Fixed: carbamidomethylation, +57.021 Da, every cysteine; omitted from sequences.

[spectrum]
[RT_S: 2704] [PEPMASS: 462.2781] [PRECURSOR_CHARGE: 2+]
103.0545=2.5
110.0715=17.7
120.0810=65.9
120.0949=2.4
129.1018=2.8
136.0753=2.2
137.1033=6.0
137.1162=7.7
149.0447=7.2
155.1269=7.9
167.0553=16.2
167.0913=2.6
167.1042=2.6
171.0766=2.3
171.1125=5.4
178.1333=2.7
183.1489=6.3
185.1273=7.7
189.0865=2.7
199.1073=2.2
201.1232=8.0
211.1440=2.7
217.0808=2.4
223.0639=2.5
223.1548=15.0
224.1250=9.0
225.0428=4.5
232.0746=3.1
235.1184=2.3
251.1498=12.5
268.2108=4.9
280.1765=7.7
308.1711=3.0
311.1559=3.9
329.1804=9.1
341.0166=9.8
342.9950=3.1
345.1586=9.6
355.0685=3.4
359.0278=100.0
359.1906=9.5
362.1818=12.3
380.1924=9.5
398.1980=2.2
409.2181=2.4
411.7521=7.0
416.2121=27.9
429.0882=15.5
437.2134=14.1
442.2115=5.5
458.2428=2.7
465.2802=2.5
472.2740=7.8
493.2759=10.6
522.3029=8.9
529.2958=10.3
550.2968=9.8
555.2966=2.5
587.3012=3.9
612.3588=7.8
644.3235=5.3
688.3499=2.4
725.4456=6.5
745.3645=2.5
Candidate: TPLCAILK(+8.01)
Match confidence: 75%
Next best: other (25%)
Marked peaks:
* 155.1269 = y1+
* 268.2108 = y2+
* 612.3588 = y5+
* 725.4456 = y6+
* 411.7521 = y7++
* 199.1073 = b2+
* 137.1162 = y1-H2O+
* 171.1125 = a2+

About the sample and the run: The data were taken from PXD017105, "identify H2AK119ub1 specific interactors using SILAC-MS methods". The origin of the sample is Homo sapiens. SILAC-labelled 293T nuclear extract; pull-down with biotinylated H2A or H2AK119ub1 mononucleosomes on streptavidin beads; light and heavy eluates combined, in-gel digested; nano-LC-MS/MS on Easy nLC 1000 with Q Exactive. Experimental condition: strain: HEK293T; material: nuclear extract pull-down; extract: mononucleosome pull-down, in-gel digest; bait: H2AK119ub1 mononucleosome and unmodified H2A mononucleosome mixed. The proteins were cleaved with trypsin. Note that the data were acquired on Q Exactive with HCD fragmentation.